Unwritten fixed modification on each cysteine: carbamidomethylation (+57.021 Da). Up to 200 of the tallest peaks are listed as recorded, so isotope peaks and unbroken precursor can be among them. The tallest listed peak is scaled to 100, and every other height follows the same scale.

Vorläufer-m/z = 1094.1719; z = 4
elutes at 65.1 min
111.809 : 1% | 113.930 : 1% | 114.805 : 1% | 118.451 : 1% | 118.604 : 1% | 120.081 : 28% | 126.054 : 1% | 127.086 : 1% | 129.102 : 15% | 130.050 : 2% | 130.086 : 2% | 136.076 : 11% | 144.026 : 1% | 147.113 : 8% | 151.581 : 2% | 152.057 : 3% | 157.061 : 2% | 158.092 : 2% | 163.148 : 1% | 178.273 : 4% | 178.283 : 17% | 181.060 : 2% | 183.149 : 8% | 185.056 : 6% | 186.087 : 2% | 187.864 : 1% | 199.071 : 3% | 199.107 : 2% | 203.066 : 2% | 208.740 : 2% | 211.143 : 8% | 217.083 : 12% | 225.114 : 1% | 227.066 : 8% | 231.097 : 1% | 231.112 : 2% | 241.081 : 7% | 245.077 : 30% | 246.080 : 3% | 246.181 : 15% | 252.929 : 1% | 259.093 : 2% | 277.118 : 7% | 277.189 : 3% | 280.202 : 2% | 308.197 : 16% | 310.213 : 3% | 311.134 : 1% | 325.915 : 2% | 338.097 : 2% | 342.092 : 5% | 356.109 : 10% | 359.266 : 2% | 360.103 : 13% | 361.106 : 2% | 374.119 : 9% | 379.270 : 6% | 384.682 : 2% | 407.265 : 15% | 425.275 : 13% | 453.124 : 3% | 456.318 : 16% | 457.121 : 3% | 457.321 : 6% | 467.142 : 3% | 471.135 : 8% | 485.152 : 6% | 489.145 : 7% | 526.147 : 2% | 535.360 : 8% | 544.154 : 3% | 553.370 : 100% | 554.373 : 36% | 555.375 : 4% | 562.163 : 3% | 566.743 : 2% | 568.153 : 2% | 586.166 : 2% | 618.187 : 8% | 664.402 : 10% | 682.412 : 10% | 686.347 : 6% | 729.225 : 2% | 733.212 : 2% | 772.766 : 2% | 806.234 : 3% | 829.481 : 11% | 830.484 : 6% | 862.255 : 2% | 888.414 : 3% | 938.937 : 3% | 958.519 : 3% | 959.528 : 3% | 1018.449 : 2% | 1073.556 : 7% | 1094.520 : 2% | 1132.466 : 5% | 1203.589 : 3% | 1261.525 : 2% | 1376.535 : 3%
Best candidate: NAKKEDSDEDEDEEDEDDSDEDEDDEEEDEFEPPIVK - probable
Chemical formula: C174H253N41O91
Calculated mass: 4372.6430 Da
Error: +3.5 ppm
Intensity explained: 75%
Bonds covered: 15 of 36
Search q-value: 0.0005
Source protein: Nucleolin (Ncl, P09405)
Protein's organism: Mus musculus
Observed mass: 4372.658 Da
Residues the ladder does not order: N1-A2, K3-D6, S7-D8, E9-D10, E13-E28
Identified fragments: 120.081 (immonium F), 129.102 (y1-H2O), 130.086 (y1-NH3), 147.113 (y1), 158.092 (a2), 183.149 (internal PI-CO), 185.056 (internal DS-H2O), 186.087 (b2), 203.066 (internal DS), 211.143 (internal PI), 217.083 (internal ED-CO), 227.066 (internal ED-H2O), 231.097 (internal EE-CO), 241.081 (internal EE-H2O), 245.077 (internal ED), 246.080 (internal ED isotope), 246.181 (y2), 259.093 (internal EE), 277.118 (internal EF), 277.189 (y5^2+), 308.197 (internal PPI), 310.213 (internal PIV), 342.092 (internal DED-H2O), 356.109 (internal EDE-H2O), 359.266 (y3), 360.103 (internal DED), 361.106 (internal DED isotope), 374.119 (internal EDE), 407.265 (internal PPIV), 456.318 (y4), 457.321 (y4 isotope), 489.145 (internal DEDE), 553.370 (y5), 554.373 (y5 isotope), 555.375 (y5 2nd isotope), 566.743 (b10^2+), 664.402 (y6-H2O), 682.412 (y6), 686.347 (b6), 829.481 (y7), 830.484 (y7 isotope), 888.414 (b8), 958.519 (y8), 959.528 (y8 isotope), 1073.556 (y9), 1132.466 (b10), 1261.525 (b11), 1376.535 (b12)

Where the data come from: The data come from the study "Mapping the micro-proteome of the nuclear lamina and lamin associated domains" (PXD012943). The sample was taken from Mus musculus. For digestion, trypsin was used. The measurements used LTQ Orbitrap as the mass spectrometer and HCD for fragmentation.